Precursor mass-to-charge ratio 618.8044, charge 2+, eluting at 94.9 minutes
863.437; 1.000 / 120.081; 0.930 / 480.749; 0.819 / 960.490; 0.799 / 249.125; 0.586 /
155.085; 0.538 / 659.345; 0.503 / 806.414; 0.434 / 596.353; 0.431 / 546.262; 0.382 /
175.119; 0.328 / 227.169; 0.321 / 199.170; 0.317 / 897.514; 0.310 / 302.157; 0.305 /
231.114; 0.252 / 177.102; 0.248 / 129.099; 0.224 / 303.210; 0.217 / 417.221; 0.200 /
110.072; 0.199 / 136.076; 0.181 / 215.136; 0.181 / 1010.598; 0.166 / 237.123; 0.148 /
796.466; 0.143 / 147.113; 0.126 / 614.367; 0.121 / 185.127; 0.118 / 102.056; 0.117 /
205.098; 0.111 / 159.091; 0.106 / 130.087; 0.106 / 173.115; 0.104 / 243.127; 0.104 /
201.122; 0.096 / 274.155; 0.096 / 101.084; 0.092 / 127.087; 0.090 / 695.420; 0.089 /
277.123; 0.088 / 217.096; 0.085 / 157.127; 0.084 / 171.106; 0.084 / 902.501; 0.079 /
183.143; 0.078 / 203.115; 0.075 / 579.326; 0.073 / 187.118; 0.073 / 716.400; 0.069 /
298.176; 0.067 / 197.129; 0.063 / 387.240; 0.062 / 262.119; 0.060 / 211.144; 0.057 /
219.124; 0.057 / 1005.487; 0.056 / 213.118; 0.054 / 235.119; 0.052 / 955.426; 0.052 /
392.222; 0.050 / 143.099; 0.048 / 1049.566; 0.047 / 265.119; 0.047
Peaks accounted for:
175.119  y1
417.221  y3
546.262  y4
659.345  y5
806.414  y6
863.437  y7
960.490  y8
480.749  y8(2+)
102.056  a1
249.125  a2
177.102  int GF-28
205.098  int GF
120.081  immonium F
Interpretation: EFPGFLENQR, 99%
Molecular formula: C56H81N15O17
Calculated monoisotopic mass: 1235.5935 Da
Mass error: +0.6 ppm
Share of listed intensity explained: 49%
Backbone bonds with an ion: 7 of 9
Precursor neutral mass: 1235.594 Da
Residues the ladder does not order: E1-F2, N8-Q9

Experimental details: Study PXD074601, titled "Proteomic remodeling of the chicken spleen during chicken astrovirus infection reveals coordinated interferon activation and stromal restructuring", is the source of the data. Origin (species): Gallus gallus. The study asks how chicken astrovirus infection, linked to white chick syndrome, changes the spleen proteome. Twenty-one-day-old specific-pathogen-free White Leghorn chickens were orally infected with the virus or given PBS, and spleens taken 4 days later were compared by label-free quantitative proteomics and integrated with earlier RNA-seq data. Recorded for this sample: strain: specific-pathogen-free White Leghorn; material: spleen; time: 4 days post-infection. Enzyme used for proteolysis: trypsin. Note that the instrument was Q Exactive.